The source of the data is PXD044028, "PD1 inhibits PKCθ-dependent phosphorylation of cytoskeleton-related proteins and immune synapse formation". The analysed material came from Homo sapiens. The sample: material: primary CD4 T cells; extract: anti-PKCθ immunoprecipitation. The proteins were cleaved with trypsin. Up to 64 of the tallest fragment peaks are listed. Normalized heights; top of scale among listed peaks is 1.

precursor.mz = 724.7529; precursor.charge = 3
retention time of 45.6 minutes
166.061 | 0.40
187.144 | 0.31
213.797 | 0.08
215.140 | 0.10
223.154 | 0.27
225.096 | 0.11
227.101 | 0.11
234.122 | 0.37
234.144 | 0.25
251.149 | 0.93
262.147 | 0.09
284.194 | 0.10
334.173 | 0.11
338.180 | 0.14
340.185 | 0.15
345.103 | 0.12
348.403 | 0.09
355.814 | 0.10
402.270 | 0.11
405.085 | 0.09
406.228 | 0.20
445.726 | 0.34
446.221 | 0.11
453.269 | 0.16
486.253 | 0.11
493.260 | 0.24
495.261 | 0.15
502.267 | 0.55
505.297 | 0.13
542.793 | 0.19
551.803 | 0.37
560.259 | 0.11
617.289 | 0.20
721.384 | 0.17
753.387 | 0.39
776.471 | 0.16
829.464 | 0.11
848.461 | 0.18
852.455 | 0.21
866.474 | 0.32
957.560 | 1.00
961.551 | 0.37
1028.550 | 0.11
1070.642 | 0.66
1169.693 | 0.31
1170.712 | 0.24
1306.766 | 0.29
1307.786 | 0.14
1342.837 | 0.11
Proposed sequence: IHSGSVTALHVLPELLVTASK
Confidence: secure
Not ruled out: none
Chemical formula: C98H166N26O29; Calculated mass: 2171.2314 Da; Precursor mass error: +2.5 ppm; Bond coverage: 11 of 20; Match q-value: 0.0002; Protein: Telomerase protein component 1 (TEP1, Q99973); Residues: 2553-2573; Residues the ladder does not order: I1-H2, G4-A8, P13-E14, T18-A19, S20-K21
Peak assignments: a2+ 223.154 | int(HS) 225.096 | int(PE) 227.101 | y2+ 234.144 | b2+ 251.149 | b3+ 338.180 | int(LPE) 340.185 | y4+ 406.228 | int(LPEL) 453.269 | b10-H2O++ 493.260 | b10++ 502.267 | y5+ 505.297 | b11-H2O++ 542.793 | b11++ 551.803 | b14++ 721.384 | b8+ 753.387 | b9-H2O+ 848.461 | b9+ 866.474 | y9+ 957.560 | y19++ 961.551 | y10+ 1070.642 | y11+ 1169.693 | y12+ 1306.766